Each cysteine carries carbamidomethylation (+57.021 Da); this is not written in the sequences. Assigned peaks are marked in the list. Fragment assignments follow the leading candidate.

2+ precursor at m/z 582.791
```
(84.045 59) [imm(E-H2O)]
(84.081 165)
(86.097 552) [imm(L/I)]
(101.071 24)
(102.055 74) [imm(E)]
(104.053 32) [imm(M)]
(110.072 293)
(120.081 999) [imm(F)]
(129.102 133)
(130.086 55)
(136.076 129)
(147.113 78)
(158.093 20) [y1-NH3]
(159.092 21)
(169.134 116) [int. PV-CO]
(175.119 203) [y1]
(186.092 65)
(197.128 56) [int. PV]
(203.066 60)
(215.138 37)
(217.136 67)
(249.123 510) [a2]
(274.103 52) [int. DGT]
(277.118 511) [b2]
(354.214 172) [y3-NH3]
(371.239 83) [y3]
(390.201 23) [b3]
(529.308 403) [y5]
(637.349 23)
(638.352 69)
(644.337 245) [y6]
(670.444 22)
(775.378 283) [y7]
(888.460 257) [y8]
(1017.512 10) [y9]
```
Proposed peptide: FELMDGTPVR 99%
Modified residues: none; Elemental formula: C51H81N13O16S; Calculated monoisotopic mass: 1163.5645 Da; Intensity explained: 79%; Order taken from the database: G6-T7, P8-V9

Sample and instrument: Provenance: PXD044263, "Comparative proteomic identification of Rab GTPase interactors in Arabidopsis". Species: Arabidopsis thaliana. Conditions of this sample: strain: Col-0; material: roots; treatment: naphthyl acetic acid; dose: 5 µM; time: 3 days after treatment (17 days growth); medium: 0.3x Murashige and Skoog, 1% sucrose, liquid; extract: anti-GFP co-immunoprecipitation of crosslinked microsomes. Proteins were subjected to digestion with trypsin. The spectra were recorded on Q Exactive.